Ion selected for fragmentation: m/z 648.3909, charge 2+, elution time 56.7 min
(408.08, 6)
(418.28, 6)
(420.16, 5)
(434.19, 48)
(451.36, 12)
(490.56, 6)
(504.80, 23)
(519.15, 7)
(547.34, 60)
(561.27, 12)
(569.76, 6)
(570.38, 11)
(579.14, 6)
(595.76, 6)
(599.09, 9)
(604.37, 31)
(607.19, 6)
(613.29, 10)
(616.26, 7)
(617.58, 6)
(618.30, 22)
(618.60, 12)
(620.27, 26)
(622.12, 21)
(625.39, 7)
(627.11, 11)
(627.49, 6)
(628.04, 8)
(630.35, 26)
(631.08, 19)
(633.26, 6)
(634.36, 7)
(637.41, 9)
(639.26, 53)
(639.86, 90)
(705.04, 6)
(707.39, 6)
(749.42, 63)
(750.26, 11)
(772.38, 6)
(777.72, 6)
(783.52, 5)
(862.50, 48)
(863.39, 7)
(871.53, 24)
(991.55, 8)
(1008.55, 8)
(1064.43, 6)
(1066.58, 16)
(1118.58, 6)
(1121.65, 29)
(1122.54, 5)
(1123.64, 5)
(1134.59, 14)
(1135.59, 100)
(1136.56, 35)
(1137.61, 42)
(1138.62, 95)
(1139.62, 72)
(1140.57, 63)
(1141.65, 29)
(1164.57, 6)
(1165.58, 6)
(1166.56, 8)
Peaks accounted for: y7 (749.42), y8 (862.50), b1 (434.19), b2 (547.34), b5 (772.38), b6 (871.53), b7 (1008.55), b7++ (504.80), b8 (1121.65), y6-H2O (634.36), prec-H2O++ (639.86), y7 isotope (750.26), y8 isotope (863.39), b8 isotope (1122.54)
Top hit: [+304.2071]-ELPGAVHLR
Assignment confidence: 0.99
Modified residues: a TMTpro tag on the N-terminus
Elemental formula: C52[13C]7H99N15[15N]2O15
Theoretical neutral mass: 1294.7682 Da
Precursor mass error: -0.7 ppm
Share of listed intensity explained: 32%
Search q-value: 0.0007
Measured neutral mass: 1294.767 Da

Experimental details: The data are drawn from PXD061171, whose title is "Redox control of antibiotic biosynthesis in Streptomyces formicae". The sample originates from Streptomyces formicae. Experimental condition: material: whole-cell biomass; medium: SFM agar; time: 5 days growth. The sample was digested using trypsin. Acquisition: CID on Orbitrap Eclipse. Fragments were measured at unit resolution, so match them within 0.5 m/z.